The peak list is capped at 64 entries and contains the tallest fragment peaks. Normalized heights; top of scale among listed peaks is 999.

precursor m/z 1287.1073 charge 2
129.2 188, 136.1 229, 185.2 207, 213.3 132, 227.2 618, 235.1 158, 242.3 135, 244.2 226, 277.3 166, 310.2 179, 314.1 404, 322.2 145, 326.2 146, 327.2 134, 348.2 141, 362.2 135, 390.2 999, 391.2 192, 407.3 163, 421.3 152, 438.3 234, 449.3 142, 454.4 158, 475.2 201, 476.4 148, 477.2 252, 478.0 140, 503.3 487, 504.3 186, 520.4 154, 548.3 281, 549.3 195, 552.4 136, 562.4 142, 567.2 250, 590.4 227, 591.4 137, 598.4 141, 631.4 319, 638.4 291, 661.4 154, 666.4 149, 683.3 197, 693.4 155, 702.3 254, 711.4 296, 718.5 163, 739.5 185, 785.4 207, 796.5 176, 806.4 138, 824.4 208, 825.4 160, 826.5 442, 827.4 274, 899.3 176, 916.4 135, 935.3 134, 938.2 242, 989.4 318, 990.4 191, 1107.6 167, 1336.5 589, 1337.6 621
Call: YASPEYIQATLPSYYSTAEQYK
Posterior probability: 0.99
Formula: C119H169N25O39
Precursor mass error: -0.4 ppm
Matched intensity: 38%
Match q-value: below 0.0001
Measured neutral mass: 2572.200 Da
Stretches of unproven order: Y1-A2, P4-E5, Q8-L11, P12-Y14, Y21-K22
Peak assignments: [(310.2, "y2"), (438.3, "y3"), (567.2, "y4"), (638.4, "y5"), (739.5, "y6"), (826.5, "y7"), (989.4, "y8"), (1336.5, "y11"), (235.1, "b2"), (322.2, "b3"), (548.3, "b5"), (711.4, "b6"), (824.4, "b7"), (129.2, "y1-H2O"), (693.4, "b6-H2O"), (806.4, "b7-H2O"), (1107.6, "b10-NH3"), (683.3, "a6"), (796.5, "a7"), (827.4, "y7 isotope"), (990.4, "y8 isotope"), (1337.6, "y11 isotope")]

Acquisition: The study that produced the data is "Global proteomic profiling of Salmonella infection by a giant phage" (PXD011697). Sample conditions: organism: Salmonella enterica serovar Typhimurium; material: cells; medium: M9CA medium with glucose. The protease used was trypsin. Run on Orbitrap Fusion Lumos. Expect fragment mass errors of up to 0.5 m/z.